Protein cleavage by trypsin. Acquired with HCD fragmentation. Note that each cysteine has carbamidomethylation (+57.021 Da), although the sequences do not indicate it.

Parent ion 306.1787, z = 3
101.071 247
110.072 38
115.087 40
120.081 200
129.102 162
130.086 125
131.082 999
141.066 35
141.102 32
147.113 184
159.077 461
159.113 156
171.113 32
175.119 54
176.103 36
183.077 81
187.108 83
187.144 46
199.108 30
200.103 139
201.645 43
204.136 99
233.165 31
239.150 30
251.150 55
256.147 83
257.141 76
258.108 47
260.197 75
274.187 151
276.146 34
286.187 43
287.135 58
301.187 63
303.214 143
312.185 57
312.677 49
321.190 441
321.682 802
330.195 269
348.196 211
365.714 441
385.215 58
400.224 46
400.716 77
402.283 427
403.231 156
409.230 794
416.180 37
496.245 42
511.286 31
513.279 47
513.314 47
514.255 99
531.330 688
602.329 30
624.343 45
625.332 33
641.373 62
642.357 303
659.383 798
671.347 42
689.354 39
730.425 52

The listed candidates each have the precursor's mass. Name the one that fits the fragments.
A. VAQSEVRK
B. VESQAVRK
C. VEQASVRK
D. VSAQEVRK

D

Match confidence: 99%
Annotated peaks: y1 147.113; y2 303.214; y3 402.283; y3^2 201.645; y4 531.330; y5 659.383; y5^2 330.195; y6 730.425; y6^2 365.714; y7^2 409.230; b2 187.108; y1-18 129.102; y1-17 130.086; y2-17 286.187; y4-18 513.314; y5-18 641.373; y5-17 642.357; y5-18^2 321.190; y5-17^2 321.682; y7-18^2 400.224; y7-17^2 400.716; a2 159.113; SA-28 internal 131.082; SA-18 internal 141.066; SA internal 159.077; AQ internal 200.103; QE internal 258.108; SAQ internal 287.135; SAQE internal 416.180; QEVR internal 513.279; immonium Q 101.071